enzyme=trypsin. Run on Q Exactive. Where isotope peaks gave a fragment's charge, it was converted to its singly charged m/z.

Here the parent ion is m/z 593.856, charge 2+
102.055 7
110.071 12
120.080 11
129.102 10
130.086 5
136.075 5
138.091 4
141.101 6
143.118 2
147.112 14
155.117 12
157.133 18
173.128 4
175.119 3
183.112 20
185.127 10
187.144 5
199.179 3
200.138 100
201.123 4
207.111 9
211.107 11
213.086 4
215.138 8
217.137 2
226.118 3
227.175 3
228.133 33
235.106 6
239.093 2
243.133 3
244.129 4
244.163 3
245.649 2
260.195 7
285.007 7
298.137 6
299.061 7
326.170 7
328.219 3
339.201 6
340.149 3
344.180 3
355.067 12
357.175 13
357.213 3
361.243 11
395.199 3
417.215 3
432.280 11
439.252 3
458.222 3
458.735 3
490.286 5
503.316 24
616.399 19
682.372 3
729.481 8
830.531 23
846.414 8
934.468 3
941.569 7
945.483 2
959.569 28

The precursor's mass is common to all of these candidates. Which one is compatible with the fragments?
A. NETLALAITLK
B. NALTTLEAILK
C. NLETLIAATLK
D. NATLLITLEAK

Option C.

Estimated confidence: 99%
Explained peaks:
immonium E	102.06
y1-H2O	129.10
y1-NH3	130.09
y1	147.11
int IA-CO	157.13
int IA	185.13
int TL-CO	187.14
int LI-CO	199.18
a2	200.14
b2-NH3	211.11
int TL	215.14
int AAT-H2O	226.12
int LI	227.18
b2	228.13
int LE	243.13
int AAT	244.13
y2	260.20
int LET-H2O	326.17
int TLI	328.22
b3-NH3	340.15
int LET	344.18
b3	357.18
int IAAT	357.21
y3	361.24
y4	432.28
b4	458.22
y5	503.32
y6	616.40
y7	729.48
y8	830.53
y9-H2O	941.57
y9	959.57